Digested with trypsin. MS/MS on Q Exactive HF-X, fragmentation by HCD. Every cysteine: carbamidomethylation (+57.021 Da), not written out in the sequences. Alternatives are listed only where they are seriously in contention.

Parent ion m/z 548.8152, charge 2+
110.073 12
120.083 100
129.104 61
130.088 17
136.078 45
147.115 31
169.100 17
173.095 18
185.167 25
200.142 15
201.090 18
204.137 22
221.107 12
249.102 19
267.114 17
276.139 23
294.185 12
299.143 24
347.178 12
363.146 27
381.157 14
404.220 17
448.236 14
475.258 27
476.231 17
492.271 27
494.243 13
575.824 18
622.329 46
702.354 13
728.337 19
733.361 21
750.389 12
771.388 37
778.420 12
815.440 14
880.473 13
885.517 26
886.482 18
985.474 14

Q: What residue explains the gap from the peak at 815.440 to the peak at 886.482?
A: A gap of 71.042 fits alanine (A), residue mass 71.037.

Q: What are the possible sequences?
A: LPAIYYTQK
Conf.: 0.99

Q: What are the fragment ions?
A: 147.115: y1 +K; 702.354: y5; 815.440: y6 +I; 886.482: y7 +A; 492.271: y8^2+ +P; 129.104: y1-18; 130.088: y1-17; 136.078: imm Y
Probably co-isolated: EAFQFAAEGK (2+, m/z 549.27): 201.090: b2; 204.137: y2; 404.220: y4; 475.258: y5; 622.329: y6; 750.389: y7